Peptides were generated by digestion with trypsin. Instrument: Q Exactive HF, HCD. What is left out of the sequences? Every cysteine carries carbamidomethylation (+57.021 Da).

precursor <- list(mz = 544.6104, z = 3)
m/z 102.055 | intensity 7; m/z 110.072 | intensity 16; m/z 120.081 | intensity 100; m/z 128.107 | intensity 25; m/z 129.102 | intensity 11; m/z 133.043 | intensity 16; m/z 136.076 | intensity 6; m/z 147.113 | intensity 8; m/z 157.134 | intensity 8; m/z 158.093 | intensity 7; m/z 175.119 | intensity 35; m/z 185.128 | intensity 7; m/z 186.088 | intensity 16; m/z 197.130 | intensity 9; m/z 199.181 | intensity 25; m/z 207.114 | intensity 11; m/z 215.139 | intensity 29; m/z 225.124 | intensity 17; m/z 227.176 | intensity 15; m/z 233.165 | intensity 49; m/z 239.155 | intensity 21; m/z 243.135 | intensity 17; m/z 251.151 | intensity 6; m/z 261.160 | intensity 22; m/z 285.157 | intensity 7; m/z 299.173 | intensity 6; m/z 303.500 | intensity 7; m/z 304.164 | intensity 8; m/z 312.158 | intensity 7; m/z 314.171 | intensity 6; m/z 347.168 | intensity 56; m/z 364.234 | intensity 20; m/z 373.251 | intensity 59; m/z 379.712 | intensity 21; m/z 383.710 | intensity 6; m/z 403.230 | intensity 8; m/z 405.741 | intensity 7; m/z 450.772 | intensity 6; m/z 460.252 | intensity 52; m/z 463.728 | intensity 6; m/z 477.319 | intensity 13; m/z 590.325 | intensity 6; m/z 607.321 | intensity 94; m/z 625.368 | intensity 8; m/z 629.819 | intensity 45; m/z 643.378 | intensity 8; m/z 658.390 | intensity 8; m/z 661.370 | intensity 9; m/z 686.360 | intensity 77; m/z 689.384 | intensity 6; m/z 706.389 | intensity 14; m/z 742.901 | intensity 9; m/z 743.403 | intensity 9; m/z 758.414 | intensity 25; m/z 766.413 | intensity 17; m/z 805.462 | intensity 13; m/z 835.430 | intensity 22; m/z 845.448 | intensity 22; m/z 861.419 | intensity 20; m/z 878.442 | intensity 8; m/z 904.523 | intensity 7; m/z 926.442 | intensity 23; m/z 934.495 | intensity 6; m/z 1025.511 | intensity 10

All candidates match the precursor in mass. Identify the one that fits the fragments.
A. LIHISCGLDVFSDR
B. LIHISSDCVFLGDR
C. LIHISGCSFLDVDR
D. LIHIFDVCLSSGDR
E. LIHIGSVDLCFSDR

Candidate B. Looking at matched b and y ions, we get 5 for A, 14 for B, 4 for C, 5 for D and 4 for E.

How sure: 90%
Fragment ions: 110.072 Imm-H; 120.081 Imm-F; 133.043 Imm-C(cam); 158.093 y(1)-NH3; 175.119 y(1); 199.181 a(2); 227.176 b(2); 233.165 int FL-CO; 251.151 int IH; 261.160 int FL; 304.164 y(5)++; 347.168 y(3); 364.234 b(3); 383.710 b(7)++; 460.252 y(4); 463.728 b(8)++; 477.319 b(4); 607.321 y(5); 706.389 y(6); 766.413 b(7); 926.442 b(8); 1025.511 b(9)